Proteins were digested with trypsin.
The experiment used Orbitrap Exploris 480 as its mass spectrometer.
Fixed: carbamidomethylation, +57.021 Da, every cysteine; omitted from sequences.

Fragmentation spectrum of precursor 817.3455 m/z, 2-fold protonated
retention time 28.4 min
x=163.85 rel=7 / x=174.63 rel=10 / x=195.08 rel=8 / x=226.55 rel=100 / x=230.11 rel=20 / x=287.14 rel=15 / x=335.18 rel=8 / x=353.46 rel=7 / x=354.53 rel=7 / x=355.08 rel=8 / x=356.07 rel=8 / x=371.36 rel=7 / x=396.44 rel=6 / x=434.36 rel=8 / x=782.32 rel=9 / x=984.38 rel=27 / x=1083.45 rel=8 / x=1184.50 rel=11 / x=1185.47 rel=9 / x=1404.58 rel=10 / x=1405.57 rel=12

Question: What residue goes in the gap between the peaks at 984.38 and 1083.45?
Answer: The gap is 99.07, which matches valine (V), residue mass 99.07.

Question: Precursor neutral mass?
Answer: Take the m/z, subtract 1.00728, multiply what remains by 2, and you get 1632.676 Da.

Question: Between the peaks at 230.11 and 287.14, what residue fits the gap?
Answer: The gap is 57.03, which matches glycine (G), residue mass 57.02.

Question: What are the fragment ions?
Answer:
335.18  y3
782.32  y7
984.38  y9
1083.45  y10
1184.50  y11
1404.58  y13
230.11  b2
287.14  b3
1405.57  y13+i

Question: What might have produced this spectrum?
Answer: TQGYTVSDCTGEGMK
Confidence: firm, 99%
Competing matches: none

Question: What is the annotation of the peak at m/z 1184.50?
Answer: The peak at m/z 1184.50 is assigned to y11, which represents the last 11 residues (TVSDCTGEGMK), charge 1+.

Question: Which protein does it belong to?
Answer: Terpene cyclase/mutase family member (FOMPIDRAFT_1023482, S8FHP1, Fomitopsis schrenkii), residues 450 to 464.

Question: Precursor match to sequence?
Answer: m/z (calc) = 817.3453; error = +0.3 ppm.

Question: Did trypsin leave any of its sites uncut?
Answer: Missed sites: 0.